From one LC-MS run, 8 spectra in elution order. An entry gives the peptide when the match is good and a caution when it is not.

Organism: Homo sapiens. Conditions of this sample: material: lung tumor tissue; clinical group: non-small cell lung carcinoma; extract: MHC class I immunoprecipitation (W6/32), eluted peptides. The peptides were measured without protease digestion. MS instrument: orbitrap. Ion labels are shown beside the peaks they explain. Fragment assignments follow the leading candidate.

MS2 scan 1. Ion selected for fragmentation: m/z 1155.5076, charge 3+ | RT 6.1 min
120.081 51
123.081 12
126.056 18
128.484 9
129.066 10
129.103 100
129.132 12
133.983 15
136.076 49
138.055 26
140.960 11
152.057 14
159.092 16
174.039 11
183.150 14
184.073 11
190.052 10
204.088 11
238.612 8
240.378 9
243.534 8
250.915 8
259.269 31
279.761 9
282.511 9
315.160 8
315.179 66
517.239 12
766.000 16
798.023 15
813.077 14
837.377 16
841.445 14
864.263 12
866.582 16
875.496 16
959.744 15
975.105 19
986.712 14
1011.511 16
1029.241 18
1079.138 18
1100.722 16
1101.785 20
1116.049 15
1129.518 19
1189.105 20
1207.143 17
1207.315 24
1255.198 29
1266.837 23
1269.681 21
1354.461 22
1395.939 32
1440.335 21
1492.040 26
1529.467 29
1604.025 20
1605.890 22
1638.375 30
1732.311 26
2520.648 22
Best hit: no confident match

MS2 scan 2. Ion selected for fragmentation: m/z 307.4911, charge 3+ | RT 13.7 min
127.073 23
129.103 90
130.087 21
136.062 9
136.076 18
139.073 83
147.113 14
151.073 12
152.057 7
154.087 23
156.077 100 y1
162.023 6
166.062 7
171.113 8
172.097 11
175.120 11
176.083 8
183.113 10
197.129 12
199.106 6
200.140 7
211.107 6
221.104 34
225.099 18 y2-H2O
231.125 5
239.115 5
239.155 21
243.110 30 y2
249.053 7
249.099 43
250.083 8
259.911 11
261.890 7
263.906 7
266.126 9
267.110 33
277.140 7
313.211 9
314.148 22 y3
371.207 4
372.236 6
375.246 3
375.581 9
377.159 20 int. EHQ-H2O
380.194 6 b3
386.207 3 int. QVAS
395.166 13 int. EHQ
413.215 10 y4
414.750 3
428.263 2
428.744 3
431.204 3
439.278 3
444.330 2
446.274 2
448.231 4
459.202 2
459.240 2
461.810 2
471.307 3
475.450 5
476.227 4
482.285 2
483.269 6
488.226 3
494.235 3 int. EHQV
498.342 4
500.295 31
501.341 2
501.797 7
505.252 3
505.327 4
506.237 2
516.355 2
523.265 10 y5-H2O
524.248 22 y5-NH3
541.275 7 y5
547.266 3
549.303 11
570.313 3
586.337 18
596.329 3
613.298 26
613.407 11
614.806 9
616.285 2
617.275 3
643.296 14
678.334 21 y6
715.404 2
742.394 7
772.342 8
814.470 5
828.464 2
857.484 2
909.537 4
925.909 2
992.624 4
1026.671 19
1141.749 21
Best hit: LEHQVASH
Conf.: 0.99
Mods: none

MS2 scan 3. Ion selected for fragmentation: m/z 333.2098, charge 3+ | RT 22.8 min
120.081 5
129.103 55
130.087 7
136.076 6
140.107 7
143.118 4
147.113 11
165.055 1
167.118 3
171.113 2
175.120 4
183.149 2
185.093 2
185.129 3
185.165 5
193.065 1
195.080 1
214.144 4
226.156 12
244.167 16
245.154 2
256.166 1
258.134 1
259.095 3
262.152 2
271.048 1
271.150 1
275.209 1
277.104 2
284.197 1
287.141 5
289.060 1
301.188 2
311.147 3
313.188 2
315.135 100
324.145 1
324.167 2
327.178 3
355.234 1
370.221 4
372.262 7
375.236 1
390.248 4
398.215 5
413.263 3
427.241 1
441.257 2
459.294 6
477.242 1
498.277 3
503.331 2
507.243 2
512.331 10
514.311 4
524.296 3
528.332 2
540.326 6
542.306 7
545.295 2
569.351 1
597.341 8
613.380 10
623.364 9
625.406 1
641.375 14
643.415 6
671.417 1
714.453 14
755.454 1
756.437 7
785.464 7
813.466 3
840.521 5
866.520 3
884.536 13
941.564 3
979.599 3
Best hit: no confident match

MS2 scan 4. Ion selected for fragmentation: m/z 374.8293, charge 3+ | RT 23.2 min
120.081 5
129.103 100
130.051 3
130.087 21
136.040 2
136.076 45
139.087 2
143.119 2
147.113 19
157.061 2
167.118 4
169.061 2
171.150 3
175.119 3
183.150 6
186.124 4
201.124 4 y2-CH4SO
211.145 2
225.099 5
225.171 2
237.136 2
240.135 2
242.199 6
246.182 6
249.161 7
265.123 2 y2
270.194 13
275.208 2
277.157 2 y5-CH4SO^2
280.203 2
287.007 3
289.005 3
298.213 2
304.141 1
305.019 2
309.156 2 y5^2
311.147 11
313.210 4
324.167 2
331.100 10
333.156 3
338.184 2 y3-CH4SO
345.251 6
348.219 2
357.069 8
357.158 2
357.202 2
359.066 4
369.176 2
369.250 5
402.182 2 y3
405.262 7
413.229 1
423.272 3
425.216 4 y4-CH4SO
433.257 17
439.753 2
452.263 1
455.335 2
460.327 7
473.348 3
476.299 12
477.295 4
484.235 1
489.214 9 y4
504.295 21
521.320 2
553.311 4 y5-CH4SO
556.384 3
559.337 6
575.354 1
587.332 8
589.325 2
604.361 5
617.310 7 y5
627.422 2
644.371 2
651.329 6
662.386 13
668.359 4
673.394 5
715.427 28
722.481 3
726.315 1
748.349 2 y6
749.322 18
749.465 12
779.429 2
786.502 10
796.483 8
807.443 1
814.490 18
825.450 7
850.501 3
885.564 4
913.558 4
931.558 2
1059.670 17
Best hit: NEMMKSHVM(+15.99)
Conf.: 0.90
Mods: oxidation on M9
Likely also present: RIYAM(+15.99)KVVK [z=3] - y1 147.113, y2 246.182, b2 270.194, y3 345.251, b3 433.257, y4 473.348, b4 504.295, b5 651.329, b6 779.429

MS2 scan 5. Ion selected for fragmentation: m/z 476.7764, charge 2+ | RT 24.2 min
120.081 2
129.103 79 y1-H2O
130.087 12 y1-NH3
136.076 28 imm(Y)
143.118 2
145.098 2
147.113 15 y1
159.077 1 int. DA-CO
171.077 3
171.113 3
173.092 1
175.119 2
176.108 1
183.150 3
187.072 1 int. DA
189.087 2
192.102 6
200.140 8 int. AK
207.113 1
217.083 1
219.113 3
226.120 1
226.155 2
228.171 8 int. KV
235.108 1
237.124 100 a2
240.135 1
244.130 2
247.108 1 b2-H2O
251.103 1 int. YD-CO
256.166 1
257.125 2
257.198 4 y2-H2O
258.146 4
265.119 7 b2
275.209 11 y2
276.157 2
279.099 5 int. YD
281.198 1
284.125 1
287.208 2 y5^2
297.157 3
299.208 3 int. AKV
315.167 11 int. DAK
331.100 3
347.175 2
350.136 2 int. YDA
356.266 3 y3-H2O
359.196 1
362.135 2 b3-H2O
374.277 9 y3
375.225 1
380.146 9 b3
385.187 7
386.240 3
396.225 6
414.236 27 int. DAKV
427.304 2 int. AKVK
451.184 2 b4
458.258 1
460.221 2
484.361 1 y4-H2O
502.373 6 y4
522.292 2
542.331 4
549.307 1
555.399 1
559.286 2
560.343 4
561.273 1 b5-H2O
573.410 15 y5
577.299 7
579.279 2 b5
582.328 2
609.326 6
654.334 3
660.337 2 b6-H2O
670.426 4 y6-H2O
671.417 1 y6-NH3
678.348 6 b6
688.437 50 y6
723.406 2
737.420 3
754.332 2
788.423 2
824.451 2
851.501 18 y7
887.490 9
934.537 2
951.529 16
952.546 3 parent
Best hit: TYDAKVKK
Conf.: 0.99
Mods: none

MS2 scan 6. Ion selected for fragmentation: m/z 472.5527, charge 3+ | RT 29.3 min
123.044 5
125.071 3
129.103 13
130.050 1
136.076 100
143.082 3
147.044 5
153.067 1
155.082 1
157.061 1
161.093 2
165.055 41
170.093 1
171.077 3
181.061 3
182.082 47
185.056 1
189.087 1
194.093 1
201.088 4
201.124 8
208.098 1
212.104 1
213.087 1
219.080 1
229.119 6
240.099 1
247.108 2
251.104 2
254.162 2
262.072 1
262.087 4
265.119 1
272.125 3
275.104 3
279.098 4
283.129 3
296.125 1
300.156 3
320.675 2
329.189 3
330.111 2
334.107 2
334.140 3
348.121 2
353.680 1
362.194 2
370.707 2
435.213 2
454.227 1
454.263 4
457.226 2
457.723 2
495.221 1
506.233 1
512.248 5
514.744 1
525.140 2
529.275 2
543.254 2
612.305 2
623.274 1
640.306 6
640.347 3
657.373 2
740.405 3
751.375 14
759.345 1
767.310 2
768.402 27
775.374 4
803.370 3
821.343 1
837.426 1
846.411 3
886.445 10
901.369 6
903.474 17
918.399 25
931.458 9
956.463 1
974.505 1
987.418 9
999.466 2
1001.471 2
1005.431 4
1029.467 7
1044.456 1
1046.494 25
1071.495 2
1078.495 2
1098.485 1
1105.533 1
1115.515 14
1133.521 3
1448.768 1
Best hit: unassigned

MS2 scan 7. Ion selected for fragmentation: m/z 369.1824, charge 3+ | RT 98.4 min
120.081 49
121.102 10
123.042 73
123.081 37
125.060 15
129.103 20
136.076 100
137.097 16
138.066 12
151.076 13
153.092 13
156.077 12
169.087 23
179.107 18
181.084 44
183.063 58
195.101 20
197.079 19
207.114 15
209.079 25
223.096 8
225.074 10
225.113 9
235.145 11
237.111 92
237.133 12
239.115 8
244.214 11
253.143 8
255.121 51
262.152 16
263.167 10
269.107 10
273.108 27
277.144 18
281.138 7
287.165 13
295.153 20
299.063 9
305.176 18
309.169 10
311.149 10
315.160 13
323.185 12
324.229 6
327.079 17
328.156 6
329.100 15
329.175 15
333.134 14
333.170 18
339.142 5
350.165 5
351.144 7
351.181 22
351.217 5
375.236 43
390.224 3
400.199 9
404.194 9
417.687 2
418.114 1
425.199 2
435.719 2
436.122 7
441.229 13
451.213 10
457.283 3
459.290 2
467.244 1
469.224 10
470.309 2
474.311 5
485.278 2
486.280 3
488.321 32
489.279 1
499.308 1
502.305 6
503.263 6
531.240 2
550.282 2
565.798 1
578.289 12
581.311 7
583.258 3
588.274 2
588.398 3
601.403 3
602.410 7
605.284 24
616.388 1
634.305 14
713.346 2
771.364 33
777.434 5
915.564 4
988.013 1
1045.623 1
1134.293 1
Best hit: unidentified

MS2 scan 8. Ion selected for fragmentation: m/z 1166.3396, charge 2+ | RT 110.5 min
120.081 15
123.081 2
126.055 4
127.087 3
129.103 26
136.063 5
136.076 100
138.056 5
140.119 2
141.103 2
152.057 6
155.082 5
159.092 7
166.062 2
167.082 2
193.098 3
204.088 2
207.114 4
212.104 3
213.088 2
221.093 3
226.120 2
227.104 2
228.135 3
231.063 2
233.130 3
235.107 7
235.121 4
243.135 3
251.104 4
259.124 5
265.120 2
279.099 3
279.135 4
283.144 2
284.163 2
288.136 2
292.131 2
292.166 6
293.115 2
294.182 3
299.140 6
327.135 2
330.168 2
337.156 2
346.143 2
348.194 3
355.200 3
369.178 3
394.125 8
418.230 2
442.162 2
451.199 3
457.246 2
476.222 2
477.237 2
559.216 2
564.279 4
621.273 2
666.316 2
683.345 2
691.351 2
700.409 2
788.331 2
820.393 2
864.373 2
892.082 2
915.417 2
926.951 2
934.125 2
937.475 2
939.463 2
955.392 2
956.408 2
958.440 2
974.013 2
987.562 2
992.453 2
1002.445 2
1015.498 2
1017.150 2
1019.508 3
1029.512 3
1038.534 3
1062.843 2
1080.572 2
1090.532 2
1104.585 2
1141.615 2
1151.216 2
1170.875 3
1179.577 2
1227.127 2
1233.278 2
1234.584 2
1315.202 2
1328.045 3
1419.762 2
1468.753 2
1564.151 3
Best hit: unassigned